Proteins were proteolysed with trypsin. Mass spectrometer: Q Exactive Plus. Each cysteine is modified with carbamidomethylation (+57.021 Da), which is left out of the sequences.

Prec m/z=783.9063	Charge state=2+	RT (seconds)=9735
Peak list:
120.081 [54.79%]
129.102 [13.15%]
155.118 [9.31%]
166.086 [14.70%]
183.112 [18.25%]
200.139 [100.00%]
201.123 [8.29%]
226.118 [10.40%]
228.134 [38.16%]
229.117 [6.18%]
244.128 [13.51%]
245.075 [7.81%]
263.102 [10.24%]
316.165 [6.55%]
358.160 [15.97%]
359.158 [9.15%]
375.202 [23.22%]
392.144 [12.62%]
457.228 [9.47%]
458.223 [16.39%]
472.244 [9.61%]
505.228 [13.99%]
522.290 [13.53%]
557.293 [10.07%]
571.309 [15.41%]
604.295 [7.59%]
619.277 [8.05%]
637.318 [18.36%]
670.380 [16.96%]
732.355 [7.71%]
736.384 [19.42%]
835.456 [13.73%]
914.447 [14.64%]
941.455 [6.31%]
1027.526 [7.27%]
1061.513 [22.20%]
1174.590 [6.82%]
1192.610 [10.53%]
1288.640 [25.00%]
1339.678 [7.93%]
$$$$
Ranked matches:
1. NLFDELVVDKDLF | 99%
Modified residues: none | Monoisotopic mass: 1565.7977 Da | Precursor mass error: +0.2 ppm | Cleavages seen: 9 of 12 | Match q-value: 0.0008 | Cleavage: one end was not made by the enzyme
Assigned peaks:
120.081 immonium F
166.086 y1
200.139 a2
201.123 int(DL-CO)
228.134 b2
229.117 int(DL)
244.128 int(DK)
245.075 int(DE)
263.102 int(FD)
358.160 int(DEL)
359.158 int(DKD)
375.202 b3
392.144 int(FDE)
457.228 int(DELV)
458.223 int(VDKD)
505.228 int(LFDE)
522.290 y4
619.277 b5
637.318 y5
732.355 b6
736.384 y6
835.456 y7
1174.590 y10-H2O
1192.610 y10
1288.640 b11
1339.678 y11